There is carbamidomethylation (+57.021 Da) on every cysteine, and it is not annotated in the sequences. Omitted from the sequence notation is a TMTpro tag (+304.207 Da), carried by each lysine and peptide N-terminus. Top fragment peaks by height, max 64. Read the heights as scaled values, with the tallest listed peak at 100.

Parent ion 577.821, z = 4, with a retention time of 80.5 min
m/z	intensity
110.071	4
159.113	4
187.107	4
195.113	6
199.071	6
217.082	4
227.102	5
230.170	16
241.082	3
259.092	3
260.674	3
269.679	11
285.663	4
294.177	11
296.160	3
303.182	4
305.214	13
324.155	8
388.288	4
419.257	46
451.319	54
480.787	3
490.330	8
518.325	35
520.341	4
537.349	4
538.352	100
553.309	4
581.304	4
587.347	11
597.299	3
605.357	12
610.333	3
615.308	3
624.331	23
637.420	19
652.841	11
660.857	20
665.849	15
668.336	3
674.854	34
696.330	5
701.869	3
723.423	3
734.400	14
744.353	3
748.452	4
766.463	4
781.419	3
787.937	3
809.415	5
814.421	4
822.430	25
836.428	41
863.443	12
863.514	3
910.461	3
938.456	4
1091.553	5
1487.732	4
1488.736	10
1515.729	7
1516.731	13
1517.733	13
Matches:
1. NVSEELDRTPPEVSK - 99%
PTMs: only the fixed ones | Formula: C87[13C]14H168N22[15N]4O34 | From protein: Splicing factor 3B subunit 3 (SF3B3, Q15393) | Location: 1192-1206 | Protein's organism: Homo sapiens | Precursor neutral mass: 2307.255 Da
Interpreted peaks:
538.352 → y2+
451.319 → y1+
419.257 → b1+
836.428 → b12++
518.325 → b2+
674.854 → b9++
624.331 → b8++
637.420 → y3+
665.849 → b9-H2O++
734.400 → b4+
305.214 → intact tag
605.357 → b3+
863.443 → b5+
269.679 → y2++
587.347 → b3-H2O+
324.155 → internal PPE
490.330 → a2+
195.113 → internal PP
199.071 → internal SE-H2O
227.102 → internal PE
1091.553 → b7+
217.082 → internal SE
187.107 → internal VS
748.452 → y4-H2O+
520.341 → y2-H2O+
159.113 → internal VS-CO
766.463 → y4+
260.674 → y2-H2O++
296.160 → internal TPP
863.514 → y5+
787.937 → y11++
723.423 → y10++
480.787 → y6++
259.092 → internal EE
241.082 → internal EE-H2O

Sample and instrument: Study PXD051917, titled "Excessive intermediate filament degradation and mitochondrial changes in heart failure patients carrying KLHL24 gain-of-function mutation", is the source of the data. The sample was prepared from Homo sapiens. Cardiomyocytes were lysed in SDS, reduced, alkylated, digested with trypsin, labelled with TMTpro, pooled and split into 20 high-pH fractions. FFPE heart tissue was digested label-free. Both were run on nanoLC C18 with Orbitrap Exploris 480 DDA. Proteolysis: trypsin. The peptide ions were fragmented by HCD; the mass spectrometer was Orbitrap Exploris 480.